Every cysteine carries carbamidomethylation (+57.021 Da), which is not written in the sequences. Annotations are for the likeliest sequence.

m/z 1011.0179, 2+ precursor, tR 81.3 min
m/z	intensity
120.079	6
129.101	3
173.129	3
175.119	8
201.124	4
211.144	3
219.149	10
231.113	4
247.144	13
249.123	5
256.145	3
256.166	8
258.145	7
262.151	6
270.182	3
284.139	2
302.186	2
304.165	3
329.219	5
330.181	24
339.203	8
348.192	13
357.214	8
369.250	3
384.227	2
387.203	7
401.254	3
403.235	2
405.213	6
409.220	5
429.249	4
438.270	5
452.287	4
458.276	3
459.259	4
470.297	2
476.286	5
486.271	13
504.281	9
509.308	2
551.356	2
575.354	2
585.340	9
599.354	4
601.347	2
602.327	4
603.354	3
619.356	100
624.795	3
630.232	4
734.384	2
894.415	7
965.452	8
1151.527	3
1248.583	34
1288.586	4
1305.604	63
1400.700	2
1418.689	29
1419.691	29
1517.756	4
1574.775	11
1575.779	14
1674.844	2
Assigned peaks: 175.12 is y1 +R, 262.15 is y2 +S, 409.22 is y3 +F, 619.36 is y5 +PI, 734.38 is y6 +D, 894.42 is y7 +C, 965.45 is y8 +A, 1151.53 is y9 +W, 1248.58 is y10 +P, 624.80 is y10++, 1305.60 is y11 +G, 1418.69 is y12 +L, 1517.76 is y13 +V, 1574.78 is y14 +G, 247.14 is b2 +VF, 348.19 is b3 +T, 504.28 is b5 +VG, 603.35 is b6 +V, 601.35 is y5-H2O, 602.33 is y5-NH3, 1288.59 is y11-NH3, 330.18 is b3-H2O, 429.25 is b4-H2O, 486.27 is b5-H2O, 585.34 is b6-H2O, 219.15 is a2, 476.29 is a5, 575.35 is a6, 173.13 is internal TV-CO, 201.12 is internal TV, 211.14 is internal PI, 231.11 is internal FT-H2O, 249.12 is internal FT, 256.15 is internal PW-CO, 256.17 is internal VGV, 258.15 is internal TVG, 270.18 is internal GVL, 284.14 is internal PW, 357.21 is internal TVGV, 369.25 is internal VGVL, 405.21 is internal FTVG, 630.23 is internal PWACD, 120.08 is immonium F, 1419.69 is y12 isotope, 1575.78 is y14 isotope
Best hit: VFTVGVLGPWACDPIFSR 0.99
Elemental formula: C95H141N23O24S | Calculated monoisotopic mass: 2020.0241 Da | Precursor error: -1.4 ppm | Explained intensity: 89% | Bonds covered: 15 of 17 | Source protein: Retinal guanylyl cyclase 1 (GUCY2D, Q02846) | Protein positions: 53-70 | Protein's organism: Homo sapiens | Neutral mass: 2020.021 Da | Stretches of unproven order: V1-F2, P14-I15

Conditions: organism=Homo sapiens. Experimental condition: clinical group: histologically normal; time: adult; material: retina; extract: SDS-PAGE gel protein fractionation; method: gel fractionation, LTQ Orbitrap Elite; fraction: 06. The spectra were recorded with HCD fragmentation.